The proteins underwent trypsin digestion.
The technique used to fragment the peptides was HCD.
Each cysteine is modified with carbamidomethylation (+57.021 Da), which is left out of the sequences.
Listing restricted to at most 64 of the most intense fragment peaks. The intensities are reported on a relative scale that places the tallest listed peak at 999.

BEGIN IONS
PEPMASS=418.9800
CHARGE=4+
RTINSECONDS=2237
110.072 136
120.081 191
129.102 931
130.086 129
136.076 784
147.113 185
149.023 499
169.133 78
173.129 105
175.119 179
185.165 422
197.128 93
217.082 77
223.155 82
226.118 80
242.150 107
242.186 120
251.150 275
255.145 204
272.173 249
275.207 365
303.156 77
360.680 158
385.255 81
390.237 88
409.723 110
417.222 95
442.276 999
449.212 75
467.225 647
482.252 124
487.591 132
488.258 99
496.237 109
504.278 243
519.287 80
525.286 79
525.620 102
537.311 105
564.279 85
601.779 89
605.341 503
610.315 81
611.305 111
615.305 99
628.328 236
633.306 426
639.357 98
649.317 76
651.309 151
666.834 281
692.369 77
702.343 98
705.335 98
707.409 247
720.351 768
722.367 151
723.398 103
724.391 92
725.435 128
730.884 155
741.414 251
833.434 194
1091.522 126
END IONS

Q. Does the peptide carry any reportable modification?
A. No, nothing to report.

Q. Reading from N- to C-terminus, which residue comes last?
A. Lysine, symbol K.

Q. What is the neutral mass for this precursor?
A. 1671.891 Da, obtained as 4 × (m/z − 1.00728).

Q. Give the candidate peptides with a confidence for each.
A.
  VIKLQEELSENDKK 0.90

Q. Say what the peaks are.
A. 129.102 is y1-H2O; 130.086 is y1-NH3; 147.113 is y1; 185.165 is a2; 275.207 is y2; 360.680 is y6²⁺; 390.237 is y3; 417.222 is y7²⁺; 487.591 is y12³⁺; 504.278 is y4; 525.286 is y13³⁺; 525.620 is y13³⁺ M+1; 601.779 is y10-NH3²⁺; 615.305 is y5-H2O; 666.834 is y11²⁺; 702.343 is y6-H2O; 720.351 is y6; 722.367 is y12-NH3²⁺; 730.884 is y12²⁺; 833.434 is y7; 1091.522 is y9

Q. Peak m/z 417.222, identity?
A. m/z 417.222 represents y7²⁺, namely the last 7 residues (LSENDKK), charge 2+.

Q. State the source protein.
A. Structural maintenance of chromosomes protein 2 (SMC2, O95347), residues 260 to 273.

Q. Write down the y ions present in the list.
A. y1, y2, y3, y4, y6, y7, y9, y11, y12 and y13.

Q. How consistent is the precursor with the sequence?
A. The mass error is -8.0 ppm, as the calculated m/z is 418.9834.